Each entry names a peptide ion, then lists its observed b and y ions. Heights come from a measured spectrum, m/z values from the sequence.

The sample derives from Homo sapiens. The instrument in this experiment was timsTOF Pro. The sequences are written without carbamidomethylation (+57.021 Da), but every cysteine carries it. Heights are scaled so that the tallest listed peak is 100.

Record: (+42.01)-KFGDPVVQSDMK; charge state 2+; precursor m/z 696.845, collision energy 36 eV
278.15/88 "y2",
393.18/72 "y3",
480.21/52 "y4",
707.34/48 "y6",
903.46/100 "y8",
913.48/39 "b8",
1075.51/17 "y10",
1115.54/17 "b10"

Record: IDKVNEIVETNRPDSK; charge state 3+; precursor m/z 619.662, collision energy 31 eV
229.12/54 "b2",
234.14/88 "y2",
350.19/53 "b6++",
357.21/47 "b3",
409.21/43 "y7++",
446.22/46 "y4",
456.28/66 "b4",
473.73/33 "y8++",
523.27/37 "y9++",
570.32/38 "b5",
579.81/27 "y10++",
602.33/36 "y5",
644.33/37 "y11++",
699.37/36 "b6",
701.35/100 "y12++",
706.38/23 "b12++",
716.37/50 "y6",
750.89/86 "y13++",
812.42/28 "b14++",
812.45/31 "b7",
814.93/37 "y14++",
817.42/50 "y7",
872.45/41 "y15++",
911.52/10 "b8",
946.46/65 "y8",
1045.53/42 "y9",
1158.61/16 "y10",
1287.65/9 "y11"

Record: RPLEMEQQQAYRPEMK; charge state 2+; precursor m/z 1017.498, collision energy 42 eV
367.25/59 "b3",
504.25/82 "y4",
756.37/100 "b6",
884.43/100 "b7",
1140.55/92 "b9"

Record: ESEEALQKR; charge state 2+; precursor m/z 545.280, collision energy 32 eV
303.21/37 "y2",
346.12/35 "b3",
431.27/56 "y3",
544.36/55 "y4",
546.20/32 "b5",
615.39/46 "y5",
744.44/100 "y6",
873.48/38 "y7",
960.51/18 "y8"

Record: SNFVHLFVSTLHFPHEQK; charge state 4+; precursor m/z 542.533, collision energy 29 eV
202.08/38 "b2",
275.17/50 "y2",
349.15/12 "b3",
461.73/47 "y7++",
516.27/100 "b9++",
518.27/62 "y8++",
541.27/55 "y4",
568.80/50 "y9++",
612.31/43 "y10++",
638.33/78 "y5",
661.85/12 "y11++",
691.86/34 "b12++",
698.36/33 "b6",
735.38/47 "y12++",
785.39/66 "y6",
791.92/62 "y13++",
860.45/11 "y14++",
922.45/82 "y7",
944.50/58 "b8",
1035.54/55 "y8",
1132.58/36 "b10",
1223.62/30 "y10"

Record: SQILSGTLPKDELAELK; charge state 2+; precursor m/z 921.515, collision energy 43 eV
216.10/51 "b2",
260.20/100 "y2",
329.18/52 "b3",
389.24/34 "y3",
442.27/56 "b4",
460.28/36 "y4",
529.30/44 "b5",
573.36/8 "y5",
586.32/20 "b6",
687.37/38 "b7",
702.40/22 "y6",
800.45/10 "b8",
817.43/18 "y7",
1042.58/34 "y9",
1155.66/8 "y10",
1256.71/9 "y11",
1269.67/30 "b12",
1313.73/33 "y12",
1400.76/57 "y13"

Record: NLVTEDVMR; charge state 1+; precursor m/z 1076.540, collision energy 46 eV
405.23/35 "y3",
428.25/62 "b4",
520.25/53 "y4",
771.39/100 "b7",
902.43/36 "b8"

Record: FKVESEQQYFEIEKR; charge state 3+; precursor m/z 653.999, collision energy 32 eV
273.17/34 "y4++",
276.17/30 "b2",
303.21/39 "y2",
337.70/8 "y5++",
375.24/25 "b3",
411.23/32 "y6++",
424.71/31 "b7++",
432.26/33 "y3",
488.74/40 "b8++",
492.76/63 "y7++",
504.28/65 "b4",
545.34/39 "y4",
556.79/52 "y8++",
570.27/25 "b9++",
591.31/42 "b5",
620.82/14 "y9++",
643.81/31 "b10++",
674.38/100 "y5",
720.36/40 "b6",
728.86/51 "y11++",
793.38/26 "y12++",
821.45/83 "y6",
842.91/58 "y13++",
848.41/33 "b7",
906.96/25 "y14++",
976.47/12 "b8",
984.51/31 "y7",
1112.57/27 "y8",
1139.54/7 "b9",
1286.61/22 "b10",
1369.67/22 "y10"

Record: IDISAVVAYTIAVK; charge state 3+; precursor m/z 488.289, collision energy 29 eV
317.22/46 "y3",
500.27/79 "b5",
531.35/18 "y5",
694.41/33 "y6",
765.45/100 "y7"

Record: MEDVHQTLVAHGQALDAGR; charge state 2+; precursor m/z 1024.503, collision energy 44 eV
303.18/100 "y3",
376.12/63 "b3",
418.20/71 "y4",
531.29/77 "y5",
602.33/22 "y6",
612.24/57 "b5",
740.30/62 "b6",
787.41/32 "y8",
841.35/62 "b7",
954.43/65 "b8",
995.50/65 "y10",
1094.57/34 "y11",
1124.54/43 "b10",
1207.65/63 "y12",
1436.76/78 "y14",
1573.82/69 "y15"

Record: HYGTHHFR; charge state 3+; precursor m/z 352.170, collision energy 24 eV
298.66/100 "y4++",
301.13/38 "b2",
322.19/54 "y2",
459.20/50 "b4",
459.22/63 "y7++",
459.25/56 "y3",
596.26/26 "b5",
596.31/14 "y4",
697.35/35 "y5",
754.37/30 "y6"